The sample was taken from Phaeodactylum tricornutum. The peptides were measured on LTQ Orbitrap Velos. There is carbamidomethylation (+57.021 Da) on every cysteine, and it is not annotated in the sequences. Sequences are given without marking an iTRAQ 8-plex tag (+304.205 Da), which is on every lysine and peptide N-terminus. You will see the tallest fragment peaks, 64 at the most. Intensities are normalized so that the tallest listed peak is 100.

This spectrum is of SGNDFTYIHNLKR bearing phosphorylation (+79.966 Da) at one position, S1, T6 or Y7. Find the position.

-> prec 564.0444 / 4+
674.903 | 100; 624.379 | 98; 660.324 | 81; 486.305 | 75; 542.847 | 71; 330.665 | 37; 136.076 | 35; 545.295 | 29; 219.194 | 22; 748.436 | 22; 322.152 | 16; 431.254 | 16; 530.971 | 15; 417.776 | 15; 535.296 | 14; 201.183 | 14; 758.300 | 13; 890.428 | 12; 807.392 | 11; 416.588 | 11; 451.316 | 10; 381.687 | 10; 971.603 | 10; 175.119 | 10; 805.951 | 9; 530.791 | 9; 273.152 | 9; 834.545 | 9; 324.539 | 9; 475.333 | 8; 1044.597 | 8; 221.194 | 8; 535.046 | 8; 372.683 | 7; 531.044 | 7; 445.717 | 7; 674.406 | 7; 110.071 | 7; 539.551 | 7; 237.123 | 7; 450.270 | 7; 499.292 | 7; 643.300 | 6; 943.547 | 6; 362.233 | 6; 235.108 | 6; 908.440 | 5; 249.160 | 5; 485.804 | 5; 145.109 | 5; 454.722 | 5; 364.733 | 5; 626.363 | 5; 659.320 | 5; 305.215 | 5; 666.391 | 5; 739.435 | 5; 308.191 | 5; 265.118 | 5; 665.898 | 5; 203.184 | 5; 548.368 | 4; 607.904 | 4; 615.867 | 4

S1 bears the modification, and the peptide is S[Phospho]GNDFTYIHNLKR. What is seen for y8^2 at 674.903, y9^2 at 748.436 and b4 at 758.300 fits S1 and does not fit T6. ion(s): y7^2 at 624.379, y8^2 at 674.903 and y9^2 at 748.436 | fits: S1 | does not fit: Y7.

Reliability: very high, 99%
Ions assigned: H immonium at 110.071, Y immonium at 136.076, y1 at 175.119, int TY-CO at 237.123, int TY at 265.118, intact tag at 305.215, y5^3 at 324.539, y6^3 at 362.233, y7^3 at 416.588, y4^2 at 417.776, b2-H3PO4 at 431.254, y8^3 at 450.270, y5^2 at 486.305, y9^3 at 499.292, precursor-H3PO4^4 at 539.551, y6^2 at 542.847, b3-H3PO4 at 545.295, y7-NH3^2 at 615.867, y7^2 at 624.379, b4-H3PO4 at 660.324, y8-H2O^2 at 665.898, y8-NH3^2 at 666.391, y8^2 at 674.903, y9-H2O^2 at 739.435, y9^2 at 748.436, b4 at 758.300, y10^2 at 805.951, b5-H3PO4 at 807.392, y4 at 834.545, b6-H3PO4 at 908.440, y5 at 971.603